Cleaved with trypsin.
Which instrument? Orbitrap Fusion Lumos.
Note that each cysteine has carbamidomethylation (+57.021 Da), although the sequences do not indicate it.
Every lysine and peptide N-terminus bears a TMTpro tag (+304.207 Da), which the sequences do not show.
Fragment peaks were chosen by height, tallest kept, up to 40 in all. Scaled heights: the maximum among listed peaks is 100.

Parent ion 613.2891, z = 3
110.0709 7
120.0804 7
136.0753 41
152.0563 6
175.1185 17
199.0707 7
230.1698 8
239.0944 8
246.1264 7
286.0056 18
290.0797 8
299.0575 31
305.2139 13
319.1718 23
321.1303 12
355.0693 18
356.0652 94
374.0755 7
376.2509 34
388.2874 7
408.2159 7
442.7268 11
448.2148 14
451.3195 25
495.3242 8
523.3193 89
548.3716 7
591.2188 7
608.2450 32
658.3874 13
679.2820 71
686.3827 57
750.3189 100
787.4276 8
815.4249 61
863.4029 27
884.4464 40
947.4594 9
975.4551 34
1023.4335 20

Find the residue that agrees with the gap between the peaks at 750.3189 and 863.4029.
Here the gap is 113.0840, a match for leucine or isoleucine (L/I) with its residue mass of 113.0841.

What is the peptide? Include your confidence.
AFYECLAACEGSR (prob. 0.99)

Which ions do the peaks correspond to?
120.0804 Imm-F; 136.0753 Imm-Y; 175.1185 y(1); 290.0797 int(EC); 305.2139 tag ion; 319.1718 y(3); 376.2509 b(1); 448.2148 y(4); 495.3242 a(2); 523.3193 b(2); 591.2188 y(5)-NH3; 608.2450 y(5); 658.3874 a(3); 679.2820 y(6); 686.3827 b(3); 750.3189 y(7); 787.4276 a(4); 815.4249 b(4); 863.4029 y(8); 947.4594 a(5); 975.4551 b(5); 1023.4335 y(9)

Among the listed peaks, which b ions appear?
b1, b2, b3, b4 and b5.

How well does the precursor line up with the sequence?
By calculation the m/z is 613.2893, which means an error of -0.3 ppm.

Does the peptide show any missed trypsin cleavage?
Zero.